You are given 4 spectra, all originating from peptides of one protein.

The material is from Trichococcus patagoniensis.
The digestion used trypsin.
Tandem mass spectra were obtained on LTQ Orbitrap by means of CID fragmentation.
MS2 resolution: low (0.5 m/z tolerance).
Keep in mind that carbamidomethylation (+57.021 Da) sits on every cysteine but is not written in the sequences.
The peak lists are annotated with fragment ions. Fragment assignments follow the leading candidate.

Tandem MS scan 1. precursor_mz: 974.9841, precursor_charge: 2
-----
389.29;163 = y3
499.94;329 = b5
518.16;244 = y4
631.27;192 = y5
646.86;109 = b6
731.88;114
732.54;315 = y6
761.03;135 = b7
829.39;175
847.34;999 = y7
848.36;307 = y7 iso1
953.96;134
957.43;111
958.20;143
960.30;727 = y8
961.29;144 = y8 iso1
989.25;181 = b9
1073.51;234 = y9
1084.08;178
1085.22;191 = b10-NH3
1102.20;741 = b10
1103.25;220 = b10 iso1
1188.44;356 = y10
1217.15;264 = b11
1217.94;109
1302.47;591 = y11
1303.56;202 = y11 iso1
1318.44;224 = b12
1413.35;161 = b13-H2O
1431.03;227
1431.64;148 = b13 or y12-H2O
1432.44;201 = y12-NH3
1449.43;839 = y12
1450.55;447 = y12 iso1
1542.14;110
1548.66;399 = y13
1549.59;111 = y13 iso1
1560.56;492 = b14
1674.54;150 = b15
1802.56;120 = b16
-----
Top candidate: GDEVVFNDIIDTLENQK [almost certain, 99%]

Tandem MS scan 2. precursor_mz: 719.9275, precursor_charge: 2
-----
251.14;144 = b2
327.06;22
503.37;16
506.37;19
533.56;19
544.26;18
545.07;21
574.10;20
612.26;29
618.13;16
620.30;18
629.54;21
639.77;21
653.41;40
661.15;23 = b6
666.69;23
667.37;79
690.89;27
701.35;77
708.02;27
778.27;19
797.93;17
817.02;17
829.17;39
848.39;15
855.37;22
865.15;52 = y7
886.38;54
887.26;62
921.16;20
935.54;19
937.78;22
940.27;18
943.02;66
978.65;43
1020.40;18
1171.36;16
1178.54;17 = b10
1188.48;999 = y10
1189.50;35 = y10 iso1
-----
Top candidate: HLPLLSLYQINK [almost certain, 99%]

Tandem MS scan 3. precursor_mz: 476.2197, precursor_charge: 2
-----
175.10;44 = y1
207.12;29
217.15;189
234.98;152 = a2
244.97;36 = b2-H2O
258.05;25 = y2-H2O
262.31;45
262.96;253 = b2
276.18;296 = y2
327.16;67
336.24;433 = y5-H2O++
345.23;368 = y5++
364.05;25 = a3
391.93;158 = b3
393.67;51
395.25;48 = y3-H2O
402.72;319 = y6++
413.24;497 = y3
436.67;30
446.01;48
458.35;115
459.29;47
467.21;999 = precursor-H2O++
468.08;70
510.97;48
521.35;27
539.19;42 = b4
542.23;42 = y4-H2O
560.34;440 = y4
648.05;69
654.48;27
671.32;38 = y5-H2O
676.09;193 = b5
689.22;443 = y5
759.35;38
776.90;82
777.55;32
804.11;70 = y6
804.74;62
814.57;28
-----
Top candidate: FDEFHTR [almost certain, 99%]

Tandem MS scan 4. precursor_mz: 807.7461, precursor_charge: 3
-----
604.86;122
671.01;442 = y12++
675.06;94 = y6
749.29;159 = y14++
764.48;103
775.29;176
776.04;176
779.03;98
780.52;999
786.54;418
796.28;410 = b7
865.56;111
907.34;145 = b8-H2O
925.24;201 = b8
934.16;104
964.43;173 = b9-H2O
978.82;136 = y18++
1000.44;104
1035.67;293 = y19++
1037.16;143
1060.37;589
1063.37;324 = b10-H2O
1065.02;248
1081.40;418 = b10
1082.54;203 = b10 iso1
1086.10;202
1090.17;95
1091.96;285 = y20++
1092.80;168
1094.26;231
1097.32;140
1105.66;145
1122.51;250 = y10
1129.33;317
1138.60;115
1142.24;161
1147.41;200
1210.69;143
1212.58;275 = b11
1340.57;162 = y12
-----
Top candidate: HTIIM[Oxidation]LAEGVMSGNEFAEKLSK [almost certain, 99%]

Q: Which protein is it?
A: ATP-dependent 6-phosphofructokinase (pfkA, A0A2T5ILH8).

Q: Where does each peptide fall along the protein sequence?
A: HTIIMLAEGVMSGNEFAEKLSK (215-236), FDEFHTR (237-243), GDEVVFNDIIDTLENQK (288-304), HLPLLSLYQINK (305-316).

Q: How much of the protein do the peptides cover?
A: The coverage comes to 58 of 320 residues, or 18%.